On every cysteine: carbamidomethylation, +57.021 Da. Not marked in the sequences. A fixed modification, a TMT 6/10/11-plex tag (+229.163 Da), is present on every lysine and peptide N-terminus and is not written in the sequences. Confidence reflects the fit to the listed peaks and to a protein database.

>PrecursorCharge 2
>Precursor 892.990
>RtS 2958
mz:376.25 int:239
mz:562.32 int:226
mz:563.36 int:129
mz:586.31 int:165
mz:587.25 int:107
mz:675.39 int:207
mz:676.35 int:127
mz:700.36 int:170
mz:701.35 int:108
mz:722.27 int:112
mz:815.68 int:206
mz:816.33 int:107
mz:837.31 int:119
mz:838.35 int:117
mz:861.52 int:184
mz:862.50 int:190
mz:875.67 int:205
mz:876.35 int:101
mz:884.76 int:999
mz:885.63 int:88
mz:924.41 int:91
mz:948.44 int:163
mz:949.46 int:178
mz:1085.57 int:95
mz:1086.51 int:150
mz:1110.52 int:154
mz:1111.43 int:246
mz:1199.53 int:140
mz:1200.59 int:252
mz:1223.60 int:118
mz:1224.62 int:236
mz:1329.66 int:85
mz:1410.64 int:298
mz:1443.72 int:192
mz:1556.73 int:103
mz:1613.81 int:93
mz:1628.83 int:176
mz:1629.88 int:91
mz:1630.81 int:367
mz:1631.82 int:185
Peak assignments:
y1 +K	376.25
y2 +W	562.32
y3 +L	675.39
y5 +GE	861.52
y6 +S	948.44
y7 +H	1085.57
y8 +N	1199.53
b3 +LNE	586.31
b4 +N	700.36
b5 +H	837.31
b6 +S	924.41
b8 +GE	1110.52
b9 +L	1223.60
prec-NH3(2+)	884.76
Best hit: LNENHSGELWK [0.99]
Molecular formula: C74[13C]8H127N19[15N]2O23 | Monoisotopic mass: 1783.9623 Da | Explained intensity: 42% | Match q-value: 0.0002 | Order not fixed by the main ion series: L1-E3, G7-E8

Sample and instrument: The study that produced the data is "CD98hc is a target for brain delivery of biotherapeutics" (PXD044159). This sample is of Homo sapiens origin. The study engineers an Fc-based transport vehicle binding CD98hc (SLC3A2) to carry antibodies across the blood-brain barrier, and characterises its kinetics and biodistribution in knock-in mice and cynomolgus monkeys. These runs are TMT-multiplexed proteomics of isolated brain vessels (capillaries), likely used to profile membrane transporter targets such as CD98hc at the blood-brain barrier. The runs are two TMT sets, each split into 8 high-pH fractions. Proteins were subjected to digestion with trypsin. Which instrument and fragmentation? Orbitrap Fusion and CID. The fragment scans are low resolution (about ±0.5 m/z).